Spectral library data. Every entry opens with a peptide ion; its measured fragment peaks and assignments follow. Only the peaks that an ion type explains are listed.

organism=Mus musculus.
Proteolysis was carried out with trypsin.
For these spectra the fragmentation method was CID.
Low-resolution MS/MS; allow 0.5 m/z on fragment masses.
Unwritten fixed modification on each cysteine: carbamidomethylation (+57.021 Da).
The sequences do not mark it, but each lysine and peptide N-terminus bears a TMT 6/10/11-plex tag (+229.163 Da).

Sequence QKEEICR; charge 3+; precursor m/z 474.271
175.10	10 y1
318.14	10 y2-17
358.14	13 b1
359.02	3 b1 iso1
422.77	48 b3^2
447.97	34 y3
449.11	7 y3 iso1
468.47	53 parent-18^3
487.36	93 b4^2
532.31	23 y6^2
543.86	69 b5^2
577.18	10 y4
623.83	100 b6^2
Confidence: 99%

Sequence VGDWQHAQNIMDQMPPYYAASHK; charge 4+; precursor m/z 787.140
376.17	21 y1
600.19	8 y3
631.98	100 y9^2
659.28	7 a4
689.81	61 b10^2
819.20	10 y12^2
875.52	7 y13-18^2
877.18	17 b13^2
884.34	36 y13^2
905.43	7 y6
942.26	41 b14^2
1262.48	9 y9
Confidence: 99%

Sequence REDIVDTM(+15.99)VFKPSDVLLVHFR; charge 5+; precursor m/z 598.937
315.81	25 b3^2
322.10	5 y2
442.05	18 y3-17 or y7^2
459.04	30 y3
460.10	8 y3 iso1
479.11	24 b6^2
558.13	32 y4
559.10	11 y4 iso1
591.82	17 y10^2
603.66	61 b11^3 or b8^2
652.87	21 b9^2
671.16	25 y5
672.28	11 y5 iso1
703.40	62 b14^3
736.52	89 b15^3
774.22	100 b16^3
784.26	10 y6
787.76	19 y18^3
Confidence: 99%